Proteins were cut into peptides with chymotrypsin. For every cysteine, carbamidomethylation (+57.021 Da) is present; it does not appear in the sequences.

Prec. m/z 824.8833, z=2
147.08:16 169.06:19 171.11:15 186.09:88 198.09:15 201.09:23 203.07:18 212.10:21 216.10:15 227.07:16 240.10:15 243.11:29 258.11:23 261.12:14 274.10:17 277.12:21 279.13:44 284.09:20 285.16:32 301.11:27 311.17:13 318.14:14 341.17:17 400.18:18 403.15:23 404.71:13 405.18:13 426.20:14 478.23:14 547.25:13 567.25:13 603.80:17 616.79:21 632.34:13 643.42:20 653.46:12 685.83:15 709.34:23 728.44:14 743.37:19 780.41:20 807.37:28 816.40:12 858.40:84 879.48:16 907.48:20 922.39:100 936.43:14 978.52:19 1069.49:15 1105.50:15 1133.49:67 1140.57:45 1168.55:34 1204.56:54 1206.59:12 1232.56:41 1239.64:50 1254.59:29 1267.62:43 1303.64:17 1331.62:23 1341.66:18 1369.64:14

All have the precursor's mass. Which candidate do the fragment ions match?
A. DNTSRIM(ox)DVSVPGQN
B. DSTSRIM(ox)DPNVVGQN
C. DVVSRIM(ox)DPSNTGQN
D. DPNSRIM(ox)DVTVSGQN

DSTSRIM(ox)DPNVVGQN, listed as B. Totals of matched b and y ions: 3 for A, 11 for B, 3 for C and 4 for D.

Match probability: 99%
Peak assignments: {"261.12": "y2", "318.14": "y3", "203.07": "b2", "547.25": "b5", "807.37": "b7", "922.39": "b8", "1133.49": "b10", "567.25": "b10 2+", "1232.56": "b11", "616.79": "b11 2+", "1331.62": "b12", "243.11": "y2-H2O", "301.11": "y3-NH3", "400.18": "y4-NH3", "743.37": "b7-CH4SO", "858.40": "b8-CH4SO", "1069.49": "b10-CH4SO", "1168.55": "b11-CH4SO", "1267.62": "b12-CH4SO", "685.83": "b13-H2O 2+", "1105.50": "a10", "1204.56": "a11", "1303.64": "a12", "285.16": "internal-VGQ", "311.17": "internal-PNV", "426.20": "internal-DPNV"}